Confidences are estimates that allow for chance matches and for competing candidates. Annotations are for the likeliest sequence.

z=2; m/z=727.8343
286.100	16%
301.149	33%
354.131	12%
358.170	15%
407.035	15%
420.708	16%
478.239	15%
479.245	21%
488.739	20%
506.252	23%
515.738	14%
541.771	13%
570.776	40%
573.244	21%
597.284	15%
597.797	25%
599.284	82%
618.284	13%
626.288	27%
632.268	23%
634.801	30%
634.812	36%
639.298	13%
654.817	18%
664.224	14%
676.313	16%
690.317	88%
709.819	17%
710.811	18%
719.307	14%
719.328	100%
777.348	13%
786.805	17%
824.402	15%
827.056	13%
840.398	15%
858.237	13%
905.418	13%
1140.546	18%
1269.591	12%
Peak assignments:
y3 301.15
y4 358.17
y12 1140.55
y12 2+ 570.78
y13 2+ 599.28
y14 2+ 634.80
b9 824.40
b14 2+ 626.29
b15 2+ 690.32
y9-H2O 840.40
y9-H2O 2+ 420.71
prec-NH3 2+ 719.33
Peptide candidates:
#1 GEAGPQGARGSEGPQG (0.99)
Formula: C57H91N21O24
Mass error: -0.4 ppm
Cleavages seen: 8 of 15
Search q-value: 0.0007
From protein: Collagen alpha-1(I) chain (Col1a1, P11087)
Position in protein: 342-357
Species: Mus musculus
Precursor neutral mass: 1453.654 Da
Order not shown by the fragments: G1-E2, P5-R9, G10-E12

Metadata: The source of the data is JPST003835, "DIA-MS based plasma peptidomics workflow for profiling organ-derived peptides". Material from Mus musculus was analysed. Conditions of this sample: material: plasma; extract: endogenous peptide extract. Protease: none. Analysis was carried out on timsTOF HT.